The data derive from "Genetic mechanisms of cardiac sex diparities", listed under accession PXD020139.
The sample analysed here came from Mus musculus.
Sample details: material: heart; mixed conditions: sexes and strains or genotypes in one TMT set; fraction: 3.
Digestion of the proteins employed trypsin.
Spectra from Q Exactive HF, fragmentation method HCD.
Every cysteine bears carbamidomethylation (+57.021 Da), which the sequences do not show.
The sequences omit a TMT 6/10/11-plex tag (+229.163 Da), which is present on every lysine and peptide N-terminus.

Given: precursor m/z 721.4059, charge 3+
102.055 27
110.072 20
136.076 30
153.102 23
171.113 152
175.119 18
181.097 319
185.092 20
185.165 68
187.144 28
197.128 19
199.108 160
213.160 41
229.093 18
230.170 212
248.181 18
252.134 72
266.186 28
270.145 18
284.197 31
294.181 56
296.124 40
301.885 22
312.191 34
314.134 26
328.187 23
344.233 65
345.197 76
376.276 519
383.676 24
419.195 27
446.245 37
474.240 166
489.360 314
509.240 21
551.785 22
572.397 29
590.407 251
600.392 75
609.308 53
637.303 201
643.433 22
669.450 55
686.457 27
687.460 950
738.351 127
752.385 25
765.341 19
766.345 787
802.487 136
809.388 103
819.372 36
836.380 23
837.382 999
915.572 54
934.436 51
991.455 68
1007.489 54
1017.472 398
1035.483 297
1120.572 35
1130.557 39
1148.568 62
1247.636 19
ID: DEYEAPTIVLDPTIK [99%]
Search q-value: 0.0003
From protein: Titin (Ttn, A2ASS6)
Species: Mus musculus
Measured neutral mass: 2161.196 Da
Marked peaks:
imm. E: 102.055
imm. Y: 136.076
int(PT-CO): 171.113
int(PT-H2O): 181.097
int(IV-CO): 185.165
int(PT): 199.108
int(IV): 213.160
tag ion: 230.170
int(APT-H2O): 252.134
int(APT): 270.145
int(PTI-H2O): 294.181
int(DPT-H2O): 296.124
int(PTI): 312.191
int(DPT): 314.134
int(VLD): 328.187
y4 2+: 344.233
b1: 345.197
y1: 376.276
a2: 446.245
b2: 474.240
y2: 489.360
y3-H2O: 572.397
y3: 590.407
a3: 609.308
b3: 637.303
y4-H2O: 669.450
y4: 687.460
a4: 738.351
b4: 766.345
y5: 802.487
a5: 809.388
b5-H2O: 819.372
b5: 837.382
y6: 915.572
b6: 934.436
a7: 1007.489
b7-H2O: 1017.472
b7: 1035.483
a8: 1120.572
b8-H2O: 1130.557
b8: 1148.568
b9: 1247.636